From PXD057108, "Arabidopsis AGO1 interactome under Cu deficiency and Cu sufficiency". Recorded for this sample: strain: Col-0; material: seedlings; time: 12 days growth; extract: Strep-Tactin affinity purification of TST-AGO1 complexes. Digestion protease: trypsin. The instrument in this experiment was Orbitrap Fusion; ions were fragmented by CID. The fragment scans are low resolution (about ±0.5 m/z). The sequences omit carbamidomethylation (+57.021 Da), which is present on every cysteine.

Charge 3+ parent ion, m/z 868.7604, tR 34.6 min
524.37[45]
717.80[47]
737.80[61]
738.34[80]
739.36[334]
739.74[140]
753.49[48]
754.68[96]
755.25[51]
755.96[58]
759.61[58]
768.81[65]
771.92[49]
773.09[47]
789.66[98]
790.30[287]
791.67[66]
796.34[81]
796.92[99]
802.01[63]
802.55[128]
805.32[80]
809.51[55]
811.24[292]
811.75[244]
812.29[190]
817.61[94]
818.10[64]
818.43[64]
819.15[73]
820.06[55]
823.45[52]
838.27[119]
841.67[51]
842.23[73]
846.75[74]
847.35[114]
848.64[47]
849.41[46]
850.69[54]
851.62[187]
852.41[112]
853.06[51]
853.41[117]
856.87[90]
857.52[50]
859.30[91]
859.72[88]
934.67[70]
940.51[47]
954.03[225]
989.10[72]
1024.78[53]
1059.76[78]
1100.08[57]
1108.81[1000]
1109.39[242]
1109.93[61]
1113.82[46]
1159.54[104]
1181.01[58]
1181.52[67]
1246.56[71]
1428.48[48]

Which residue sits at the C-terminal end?
Lysine, K.

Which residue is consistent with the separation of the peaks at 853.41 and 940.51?
Delta = 87.10; match: serine (S) (residue mass 87.03).

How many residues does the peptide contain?
Length: 26 residues.

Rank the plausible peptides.
ISSTPAAASEPSKAAAHSSDYAPYPK
How sure: 99%
Also possible: n/a

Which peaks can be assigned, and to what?
- y22++, 1108.81
- y22+++, 739.36
- y7, 853.41
- y23++, 1159.54
- y15++, 796.92
- b17++, 789.66
- y6, 738.34
- y19++, 989.10
- b24++, 1181.01
- y20++, 1024.78
- y14++, 753.49
- y8, 940.51

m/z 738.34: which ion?
That peak, m/z 738.34, is y6: the last 6 residues (YAPYPK), charge 1+.

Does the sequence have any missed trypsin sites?
The chain stayed uncut after K13, which makes 1.

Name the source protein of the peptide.
GEM-like protein 1 (FIP1, Q9SE96), residues 12 to 37 (not unique: other genes encoding it, 1).

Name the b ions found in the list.
b17 and b24.